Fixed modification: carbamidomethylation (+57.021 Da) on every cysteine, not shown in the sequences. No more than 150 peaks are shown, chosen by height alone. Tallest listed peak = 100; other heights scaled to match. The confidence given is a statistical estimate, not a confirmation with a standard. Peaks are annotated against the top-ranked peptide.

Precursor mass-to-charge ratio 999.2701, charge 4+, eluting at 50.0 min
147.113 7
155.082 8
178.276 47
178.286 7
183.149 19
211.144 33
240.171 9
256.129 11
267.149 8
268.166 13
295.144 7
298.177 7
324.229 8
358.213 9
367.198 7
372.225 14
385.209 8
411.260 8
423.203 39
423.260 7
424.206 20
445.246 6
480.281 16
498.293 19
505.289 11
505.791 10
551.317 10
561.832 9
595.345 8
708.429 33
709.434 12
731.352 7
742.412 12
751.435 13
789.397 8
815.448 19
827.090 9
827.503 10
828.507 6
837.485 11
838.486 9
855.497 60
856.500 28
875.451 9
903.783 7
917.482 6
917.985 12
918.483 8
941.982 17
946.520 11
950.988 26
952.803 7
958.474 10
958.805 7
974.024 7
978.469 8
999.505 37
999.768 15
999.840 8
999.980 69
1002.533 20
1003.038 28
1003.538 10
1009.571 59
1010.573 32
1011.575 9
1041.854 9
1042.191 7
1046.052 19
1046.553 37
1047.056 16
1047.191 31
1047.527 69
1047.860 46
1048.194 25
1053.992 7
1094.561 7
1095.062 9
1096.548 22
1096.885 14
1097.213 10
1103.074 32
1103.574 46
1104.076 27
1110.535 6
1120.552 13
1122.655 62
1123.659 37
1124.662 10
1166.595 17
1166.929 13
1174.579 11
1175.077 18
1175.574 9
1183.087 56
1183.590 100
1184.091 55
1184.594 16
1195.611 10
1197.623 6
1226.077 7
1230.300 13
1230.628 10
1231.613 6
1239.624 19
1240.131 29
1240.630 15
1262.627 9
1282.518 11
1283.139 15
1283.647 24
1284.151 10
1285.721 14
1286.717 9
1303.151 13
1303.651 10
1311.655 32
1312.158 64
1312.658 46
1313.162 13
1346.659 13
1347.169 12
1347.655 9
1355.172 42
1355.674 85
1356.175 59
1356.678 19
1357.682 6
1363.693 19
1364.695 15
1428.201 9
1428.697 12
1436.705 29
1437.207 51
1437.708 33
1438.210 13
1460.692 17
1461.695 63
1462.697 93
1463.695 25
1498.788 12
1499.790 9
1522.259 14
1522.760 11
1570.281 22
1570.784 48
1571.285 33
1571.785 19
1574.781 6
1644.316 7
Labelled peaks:
147.113,y1
423.260,y3
551.317,y4
751.435,y6
1195.611,y10
1363.693,y12
917.482,y16++
974.024,y17++
1002.533,y18++
1046.052,y19++
1103.074,y20++
1183.087,y21++
1239.624,y22++
1283.139,y23++
1311.655,y24++
1355.172,y25++
903.783,y25+++
1436.705,y26++
1570.281,y29++
1047.191,y29+++
211.144,b2
324.229,b3
411.260,b4
498.293,b5
595.345,b6
708.429,b7
855.497,b8
1009.571,b10
1122.655,b11
1285.721,b12
1094.561,y20-NH3++
1174.579,y21-NH3++
1303.151,y24-NH3++
480.281,b5-H2O
837.485,b8-H2O
1498.788,b15-H2O
183.149,a2
827.503,a8
155.082,PG internal
268.166,PGL internal
298.177,PLS internal
358.213,PIF internal
385.209,PLSS internal
445.246,SPIF internal
709.434,b7 M+1
828.507,a8 M+1
838.486,b8-H2O M+1
856.500,b8 M+1
917.985,y16++ M+1
918.483,y16++ M+2
1003.038,y18++ M+1
1003.538,y18++ M+2
1010.573,b10 M+1
1011.575,b10 M+2
1046.553,y19++ M+1
1047.056,y19++ M+2
1047.527,y29+++ M+1
1047.860,y29+++ M+2
1048.194,y29+++ M+3
1095.062,y20-NH3++ M+1
1103.574,y20++ M+1
1104.076,y20++ M+2
1123.659,b11 M+1
1124.662,b11 M+2
1175.077,y21-NH3++ M+1
1175.574,y21-NH3++ M+2
1183.590,y21++ M+1
1184.091,y21++ M+2
1184.594,y21++ M+3
1240.131,y22++ M+1
1240.630,y22++ M+2
1283.647,y23++ M+1
1284.151,y23++ M+2
1286.717,b12 M+1
1303.651,y24-NH3++ M+1
1312.158,y24++ M+1
1312.658,y24++ M+2
1313.162,y24++ M+3
1355.674,y25++ M+1
1356.175,y25++ M+2
1356.678,y25++ M+3
1364.695,y12 M+1
1437.207,y26++ M+1
1437.708,y26++ M+2
1438.210,y26++ M+3
1499.790,b15-H2O M+1
1570.784,y29++ M+1
1571.285,y29++ M+2
1571.785,y29++ M+3
Peptide call: LPLSSPIFPGLYSGSLCNSGLNSRLPAGYSHSLQYLK [90%]; PLLSSPIFPGLYSGSLCNSGLNSRLPAGYSHSLQYLK [10%]
PTMs: only the fixed ones; Formula: C181H281N47O53S; Theoretical neutral mass: 3993.0459 Da; Share of listed intensity explained: 69%; From protein: AT-rich interactive domain-containing protein 5B (ARID5B, Q14865); Order not fixed by the main ion series: L1-P2, P9-G10, N22-L25, P26-A27, G28-H31, S32-L33, Y35-L36

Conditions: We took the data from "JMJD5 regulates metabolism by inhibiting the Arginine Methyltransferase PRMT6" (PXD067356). The study covers Homo sapiens and Mus musculus. The study asks how the dioxygenase JMJD5 acts on its targets and identifies arginine hydroxylation of ISY1, which then inhibits PRMT6. These runs analyse ISY1 in the presence of wild-type or catalytically dead JMJD5, in triplicate, presumably to detect the JMJD5-dependent hydroxylation. Sample conditions: genotype: JMJD5 catalytically dead mutant. Proteolysis: trypsin. Data were collected with HCD fragmentation on Orbitrap Fusion Lumos.